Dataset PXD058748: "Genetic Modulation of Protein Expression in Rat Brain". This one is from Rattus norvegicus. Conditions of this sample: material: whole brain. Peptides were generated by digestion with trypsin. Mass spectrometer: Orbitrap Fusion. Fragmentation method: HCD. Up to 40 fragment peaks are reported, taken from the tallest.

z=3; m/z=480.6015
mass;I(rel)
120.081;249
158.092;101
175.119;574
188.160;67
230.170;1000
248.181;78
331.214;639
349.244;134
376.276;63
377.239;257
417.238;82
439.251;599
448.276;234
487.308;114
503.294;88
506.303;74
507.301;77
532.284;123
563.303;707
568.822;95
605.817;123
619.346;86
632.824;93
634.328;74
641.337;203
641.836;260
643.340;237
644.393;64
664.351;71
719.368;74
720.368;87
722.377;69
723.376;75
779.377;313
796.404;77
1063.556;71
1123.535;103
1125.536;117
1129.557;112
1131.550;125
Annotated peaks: 175.119 [y1]; 331.214 [y3(2+)]; 439.251 [y5(2+)]; 1063.556 [y7]; 532.284 [y7(2+)]; 377.239 [b1]; 448.276 [b2]; 563.303 [b3]; 664.351 [b4]; 779.377 [b5]; 568.822 [b6(2+)]; 158.092 [y1-NH3]; 644.393 [y3-NH3]; 349.244 [a1]; 487.308 [int. K[TMT6plex]E]; 120.081 [imm(F)]; 230.170 [tag ion]
Sequences that fit:
1. [TMT6plex]-FADTDK[TMT6plex]ER 99%
Modifications: a TMT 6/10/11-plex tag on the N-terminus and a TMT 6/10/11-plex tag on K6
Molecular formula: C57[13C]8H104N14[15N]2O20
Theoretical neutral mass: 1438.7822 Da
Backbone bonds with an ion: 7 of 7
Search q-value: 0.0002
Measured neutral mass: 1438.783 Da
Residues the ladder does not order: none